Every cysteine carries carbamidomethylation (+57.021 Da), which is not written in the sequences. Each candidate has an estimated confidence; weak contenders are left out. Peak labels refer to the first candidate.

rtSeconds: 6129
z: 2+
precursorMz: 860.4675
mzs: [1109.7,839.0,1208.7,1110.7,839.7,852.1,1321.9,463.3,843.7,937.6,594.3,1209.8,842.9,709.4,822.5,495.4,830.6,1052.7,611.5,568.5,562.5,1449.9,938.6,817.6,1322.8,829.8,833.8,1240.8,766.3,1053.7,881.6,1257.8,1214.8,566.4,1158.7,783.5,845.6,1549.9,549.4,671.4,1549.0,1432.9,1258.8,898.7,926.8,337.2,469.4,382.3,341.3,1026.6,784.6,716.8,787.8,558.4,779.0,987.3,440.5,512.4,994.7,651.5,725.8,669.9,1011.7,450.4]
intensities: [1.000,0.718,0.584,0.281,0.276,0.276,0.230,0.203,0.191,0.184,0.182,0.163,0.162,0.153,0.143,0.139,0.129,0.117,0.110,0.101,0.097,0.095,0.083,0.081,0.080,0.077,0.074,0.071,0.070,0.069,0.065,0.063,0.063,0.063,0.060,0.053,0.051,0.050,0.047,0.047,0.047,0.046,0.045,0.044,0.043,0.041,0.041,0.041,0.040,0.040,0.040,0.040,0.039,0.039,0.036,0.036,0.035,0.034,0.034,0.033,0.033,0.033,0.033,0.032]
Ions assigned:
463.3 → y4
562.5 → y5 +V
709.4 → y6 +F
822.5 → y7 +L
937.6 → y8 +D
469.4 → y8++
1052.7 → y9 +D
1109.7 → y10 +G
1208.7 → y11 +V
1321.9 → y12 +L
1449.9 → y13 +Q
1549.0 → y14 +V
512.4 → b4
611.5 → b5 +V
783.5 → b7 +GD
898.7 → b8 +D
1011.7 → b9 +L
1158.7 → b10 +F
1257.8 → b11 +V
1432.9 → y13-NH3
382.3 → b3-NH3
495.4 → b4-NH3
651.5 → b6-NH3
881.6 → b8-NH3
994.7 → b9-NH3
1240.8 → b11-NH3
938.6 → y8 M+1
1053.7 → y9 M+1
1110.7 → y10 M+1
1209.8 → y11 M+1
1258.8 → b11 M+1
1322.8 → y12 M+1
1549.9 → y14 M+1
Candidates: {"[Carbamyl]-KVQLVGDDLFVTNTK": "80%", "K[Carbamyl]VQLVGDDLFVTNTK": "10%"}
From protein: Enolase (eno, P37869); Protein positions: 308-322; Observed mass: 1718.920 Da

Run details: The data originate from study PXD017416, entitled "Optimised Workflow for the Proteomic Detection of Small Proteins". Material from Bacillus subtilis subsp. subtilis str. 168 was analysed. Conditions of this sample: strain: 168 trp+; material: cells; extract: Lys-C digest; method: LTQ Orbitrap Elite, CID. Frag. method: CID. Low-resolution MS/MS; allow 0.5 m/z on fragment masses.